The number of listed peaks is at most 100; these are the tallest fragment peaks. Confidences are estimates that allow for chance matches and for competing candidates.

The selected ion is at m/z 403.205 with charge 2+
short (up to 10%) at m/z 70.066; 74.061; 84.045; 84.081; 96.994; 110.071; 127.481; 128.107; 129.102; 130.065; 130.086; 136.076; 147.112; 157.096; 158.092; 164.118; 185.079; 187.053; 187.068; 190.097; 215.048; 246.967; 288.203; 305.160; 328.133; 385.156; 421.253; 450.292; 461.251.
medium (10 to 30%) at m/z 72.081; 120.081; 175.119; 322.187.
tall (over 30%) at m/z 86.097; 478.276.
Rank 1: C[+39.9949]ALGVFR (prob. 0.75); alternatively none of these (prob. 0.25)
Annotation: 86.10 (imm(L/I)) | 478.28 (y4) | 175.12 (y1) | 120.08 (imm(F)) | 72.08 (imm(V)) | 322.19 (y2) | 129.10 (internal GV-28) | 187.05 (a2) | 421.25 (y3) | 305.16 (y2-17) | 328.13 (b3) | 158.09 (y1-17) | 461.25 (y4-17) | 157.10 (internal GV) | 215.05 (b2) | 385.16 (b4)

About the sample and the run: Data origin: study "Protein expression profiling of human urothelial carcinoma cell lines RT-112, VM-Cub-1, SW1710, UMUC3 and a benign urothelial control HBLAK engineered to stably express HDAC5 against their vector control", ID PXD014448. The origin of the sample is Homo sapiens. Sample details: strain: UM-UC-3; material: cultured cells; genotype: HDAC5 overexpression (lentiviral); health: urothelial carcinoma; medium: DMEM GlutaMAX with 10% fetal calf serum. Enzyme used for proteolysis: trypsin. Spectra from Q Exactive, fragmentation method HCD.